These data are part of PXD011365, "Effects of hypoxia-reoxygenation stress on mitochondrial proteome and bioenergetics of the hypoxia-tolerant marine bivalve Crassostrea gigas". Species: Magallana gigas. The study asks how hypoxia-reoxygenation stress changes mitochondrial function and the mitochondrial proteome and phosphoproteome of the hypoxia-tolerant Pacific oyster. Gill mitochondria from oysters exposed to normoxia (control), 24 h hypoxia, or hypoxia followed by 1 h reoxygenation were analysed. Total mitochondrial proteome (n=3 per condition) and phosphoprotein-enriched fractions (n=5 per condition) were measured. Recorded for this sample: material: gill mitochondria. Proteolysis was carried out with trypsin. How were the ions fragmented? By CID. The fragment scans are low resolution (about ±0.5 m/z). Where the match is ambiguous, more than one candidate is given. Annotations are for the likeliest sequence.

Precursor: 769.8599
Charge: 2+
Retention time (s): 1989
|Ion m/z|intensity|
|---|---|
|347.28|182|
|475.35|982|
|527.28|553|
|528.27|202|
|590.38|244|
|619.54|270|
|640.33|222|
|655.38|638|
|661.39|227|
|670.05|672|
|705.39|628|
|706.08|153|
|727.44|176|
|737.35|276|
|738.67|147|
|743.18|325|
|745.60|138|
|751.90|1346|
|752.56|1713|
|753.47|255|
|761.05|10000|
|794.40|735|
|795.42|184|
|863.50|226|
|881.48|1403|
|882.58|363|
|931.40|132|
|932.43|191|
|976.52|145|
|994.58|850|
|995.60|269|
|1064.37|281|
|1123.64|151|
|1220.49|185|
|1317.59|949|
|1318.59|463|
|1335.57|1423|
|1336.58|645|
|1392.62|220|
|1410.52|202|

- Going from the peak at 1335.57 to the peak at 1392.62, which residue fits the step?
  Taking the difference yields 57.05, in agreement with glycine (G), residue mass 57.02.

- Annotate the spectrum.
  475.35 (y4), 527.28 (b5-H2O), 590.38 (y5), 619.54 (y11++), 640.33 (b6-H2O), 670.05 (y12++), 705.39 (y13++), 727.44 (b7-H2O), 737.35 (y6), 761.05 (precursor-H2O++), 794.40 (y7), 795.42 (y7 M+1), 863.50 (y8-H2O), 881.48 (y8), 882.58 (y8 M+1), 932.43 (b9-NH3), 976.52 (y9-H2O), 994.58 (y9), 995.60 (y9 M+1), 1064.37 (b10), 1317.59 (b12-H2O), 1335.57 (b12), 1336.58 (b12 M+1), 1392.62 (b13)

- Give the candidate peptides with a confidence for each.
  EATNELSGFDRDGK (99%)

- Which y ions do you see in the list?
  y4, y5, y6, y7, y8, y9, y11, y12 and y13.